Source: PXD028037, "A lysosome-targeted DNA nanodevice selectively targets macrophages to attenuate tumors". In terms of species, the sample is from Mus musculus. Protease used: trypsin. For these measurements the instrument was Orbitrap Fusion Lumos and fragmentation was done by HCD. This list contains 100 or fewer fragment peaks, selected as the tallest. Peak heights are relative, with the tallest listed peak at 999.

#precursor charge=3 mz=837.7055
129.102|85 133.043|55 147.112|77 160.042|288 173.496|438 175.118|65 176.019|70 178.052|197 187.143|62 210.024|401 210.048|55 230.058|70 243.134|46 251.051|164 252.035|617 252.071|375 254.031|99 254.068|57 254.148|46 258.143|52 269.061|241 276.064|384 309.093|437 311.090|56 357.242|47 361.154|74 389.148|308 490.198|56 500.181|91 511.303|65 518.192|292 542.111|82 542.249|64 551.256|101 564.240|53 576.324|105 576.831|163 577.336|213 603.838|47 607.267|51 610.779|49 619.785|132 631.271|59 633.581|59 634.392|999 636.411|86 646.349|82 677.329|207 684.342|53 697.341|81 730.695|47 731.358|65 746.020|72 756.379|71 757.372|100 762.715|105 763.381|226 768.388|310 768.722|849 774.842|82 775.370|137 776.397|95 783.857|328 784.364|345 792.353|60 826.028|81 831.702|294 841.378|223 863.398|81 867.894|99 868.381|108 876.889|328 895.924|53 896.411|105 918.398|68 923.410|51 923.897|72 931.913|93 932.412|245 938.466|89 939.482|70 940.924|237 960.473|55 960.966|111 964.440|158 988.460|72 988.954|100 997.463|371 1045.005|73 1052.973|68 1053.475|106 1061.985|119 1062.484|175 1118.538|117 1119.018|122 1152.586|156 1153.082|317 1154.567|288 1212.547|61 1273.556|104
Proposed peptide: C[Carbamidomethyl]DLEIQAN[Deamidated]GRDHHTADLC[Carbamidomethyl]QEK
Conf.: 90%
Other possibilities: nothing close
Monoisotopic mass: 2510.0914 Da; Backbone bonds with an ion: 16 of 20; From protein: Protein-glutamine gamma-glutamyltransferase 2 (Tgm2, P21981); Residues: 10-30
Peaks accounted for: 276.064: b2; 997.463: y17^2; 784.364: y20^3; 783.857: y13^2; 876.889: y15^2; 389.148: b3; 831.702: parent-18^3; 518.192: b4; 932.412: y16-17^2; 940.924: y16^2; 841.378: y14^2; 677.329: y5; 1062.484: y18^2 13C; 964.440: y8; 619.785: y10^2; 1061.985: y18^2; 1118.538: y19^2; 868.381: y15-17^2; 1053.475: y18-17^2; 1273.556: b11; 551.256: y9^2; 988.954: y17-17^2; 867.894: y15-18^2; 931.913: y16-18^2; 500.181: b4-18; 129.102: y1-18; 774.842: y13-18^2; 863.398: y7; 147.112: y1; 361.154: a3; 746.020: y19^3; 988.460: y17-18^2; 1052.973: y18-18^2; 542.249: y9-18^2; 792.353: y6; 631.271: b5; 490.198: a4; 133.043: a1; 564.240: y4; 258.143: y2-18; 610.779: y10-18^2